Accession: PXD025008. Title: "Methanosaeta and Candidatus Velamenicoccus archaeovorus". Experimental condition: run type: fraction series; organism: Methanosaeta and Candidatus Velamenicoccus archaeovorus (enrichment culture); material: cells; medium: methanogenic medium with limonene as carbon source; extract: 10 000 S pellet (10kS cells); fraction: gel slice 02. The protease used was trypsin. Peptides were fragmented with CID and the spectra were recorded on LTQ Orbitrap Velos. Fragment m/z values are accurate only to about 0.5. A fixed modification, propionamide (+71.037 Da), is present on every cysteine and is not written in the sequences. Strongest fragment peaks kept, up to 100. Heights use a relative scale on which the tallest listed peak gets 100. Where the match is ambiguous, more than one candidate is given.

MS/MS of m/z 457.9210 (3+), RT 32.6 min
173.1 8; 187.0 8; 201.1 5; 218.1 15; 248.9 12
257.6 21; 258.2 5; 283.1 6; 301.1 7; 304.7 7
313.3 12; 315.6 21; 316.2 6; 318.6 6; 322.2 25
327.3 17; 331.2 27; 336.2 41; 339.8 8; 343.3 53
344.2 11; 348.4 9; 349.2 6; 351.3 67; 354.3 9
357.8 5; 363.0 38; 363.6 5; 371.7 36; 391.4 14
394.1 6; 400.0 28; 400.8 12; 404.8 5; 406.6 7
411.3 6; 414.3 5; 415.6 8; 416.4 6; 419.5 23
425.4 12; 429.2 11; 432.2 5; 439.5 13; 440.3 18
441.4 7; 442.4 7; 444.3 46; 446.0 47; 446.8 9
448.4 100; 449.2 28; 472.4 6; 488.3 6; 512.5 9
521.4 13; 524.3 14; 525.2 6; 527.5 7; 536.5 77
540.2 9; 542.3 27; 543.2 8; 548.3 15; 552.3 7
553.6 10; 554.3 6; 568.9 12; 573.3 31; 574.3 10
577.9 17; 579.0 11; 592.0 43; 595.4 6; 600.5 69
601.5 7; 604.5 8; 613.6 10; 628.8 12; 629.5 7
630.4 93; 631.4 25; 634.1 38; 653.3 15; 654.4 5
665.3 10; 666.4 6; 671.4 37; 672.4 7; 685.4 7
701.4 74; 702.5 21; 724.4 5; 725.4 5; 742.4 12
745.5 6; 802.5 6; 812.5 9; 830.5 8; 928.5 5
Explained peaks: y2 at 218.1 | y3 at 331.2 | y4 at 444.3 | y5 at 573.3 | y6 at 630.4 | y6 2+ at 315.6 | y7 at 701.4 | y7 2+ at 351.3 | y8 at 830.5 | y8 2+ at 415.6 | y9 2+ at 472.4 | y10 2+ at 536.5 | y11 2+ at 600.5 | y12 2+ at 628.8 | b2 at 173.1 | b3 at 301.1 | b4 at 429.2 | b5 at 542.3 | b6 at 671.4 | b6 2+ at 336.2 | b7 at 742.4 | b7 2+ at 371.7 | b9 at 928.5 | b10 2+ at 521.4 | b11 2+ at 577.9 | b12 2+ at 613.6 | y2-NH3 at 201.1 | b3-H2O at 283.1 | b5-H2O at 524.3 | b6-H2O at 653.3 | b6-H2O 2+ at 327.3 | b7-H2O at 724.4 | b11-H2O 2+ at 568.9 | b5 iso1 at 543.2 | y5 iso1 at 574.3 | y6 iso1 at 631.4 | b6 iso1 at 672.4 | y7 iso1 at 702.5
Leading candidate: DGQKIEAGELIAK
Probability: 99%
Modifications: none
Error: +0.5 ppm
Cleavages seen: 12 of 12